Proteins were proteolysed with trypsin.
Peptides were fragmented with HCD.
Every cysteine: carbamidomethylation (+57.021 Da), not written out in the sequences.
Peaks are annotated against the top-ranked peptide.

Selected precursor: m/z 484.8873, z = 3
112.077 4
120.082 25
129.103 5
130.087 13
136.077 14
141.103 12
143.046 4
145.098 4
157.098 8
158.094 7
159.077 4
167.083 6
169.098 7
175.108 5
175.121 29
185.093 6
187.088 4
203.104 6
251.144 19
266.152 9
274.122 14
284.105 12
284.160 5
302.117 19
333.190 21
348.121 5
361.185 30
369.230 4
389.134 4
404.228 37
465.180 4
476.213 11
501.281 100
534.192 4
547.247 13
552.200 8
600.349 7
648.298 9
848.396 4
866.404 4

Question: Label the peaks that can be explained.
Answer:
175.121	y1 +R
333.190	y3 +SA
404.228	y4 +A
501.281	y5 +P
251.144	y5(2+)
600.349	y6 +V
302.117	b2 +N(deam)W
465.180	b3 +Y
158.094	y1-NH3
284.105	b2-H2O
274.122	a2
141.103	internal PA-CO
159.077	internal AS
169.098	internal PA
389.134	internal SDAD
136.077	imm Y

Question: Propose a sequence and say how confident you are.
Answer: N(deam)WYSDADVPASAR (firm)